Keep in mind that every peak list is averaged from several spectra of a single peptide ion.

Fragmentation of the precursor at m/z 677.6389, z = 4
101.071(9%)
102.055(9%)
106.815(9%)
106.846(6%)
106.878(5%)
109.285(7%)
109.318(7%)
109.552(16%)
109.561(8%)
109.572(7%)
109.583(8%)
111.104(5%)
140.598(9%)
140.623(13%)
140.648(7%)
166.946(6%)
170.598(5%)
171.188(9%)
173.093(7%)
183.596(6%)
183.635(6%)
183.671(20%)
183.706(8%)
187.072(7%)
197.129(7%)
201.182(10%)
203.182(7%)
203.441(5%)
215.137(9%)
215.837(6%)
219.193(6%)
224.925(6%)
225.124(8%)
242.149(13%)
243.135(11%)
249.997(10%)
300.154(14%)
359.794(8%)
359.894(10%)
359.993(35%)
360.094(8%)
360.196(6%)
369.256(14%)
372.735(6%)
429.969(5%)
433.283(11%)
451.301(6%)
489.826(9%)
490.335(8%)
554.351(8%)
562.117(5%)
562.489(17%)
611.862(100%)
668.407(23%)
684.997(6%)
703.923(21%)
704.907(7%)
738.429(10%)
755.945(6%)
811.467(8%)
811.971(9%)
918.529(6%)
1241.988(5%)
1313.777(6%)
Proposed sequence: (+304.21)-K(+304.21)QLEDIASQLELGEIQLAT (prob. 0.90)
PTMs: an iTRAQ 8-plex tag on the N-terminus and an iTRAQ 8-plex tag on K1
Molecular formula: C105[13C]14H203N29[15N]2O39
Bond coverage: 8 of 18
Source protein: ATP synthase subunit delta, chloroplastic (ATPD, Q9SSS9)
Protein positions: 216-234
Protein's organism: Arabidopsis thaliana
Order not shown by the fragments: S8-Q9, L10-T19
Peak labels: 369.256 b1(2+) +(+304.21)-K(+304.21), 433.283 b2(2+) +Q, 489.826 b3(2+) +L, 554.351 b4(2+) +E, 611.862 b5(2+) +D, 668.407 b6(2+) +I, 703.923 b7(2+) +A, 811.467 b9(2+) +SQ, 102.055 y1-18, 173.093 y2-18, 738.429 b8-18(2+), 300.154 int(DIA), 101.071 Q immonium, 490.335 b3(2+) isotope, 811.971 b9(2+) isotope

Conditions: The sample analysed here came from Arabidopsis thaliana. Fragmentation was done with HCD.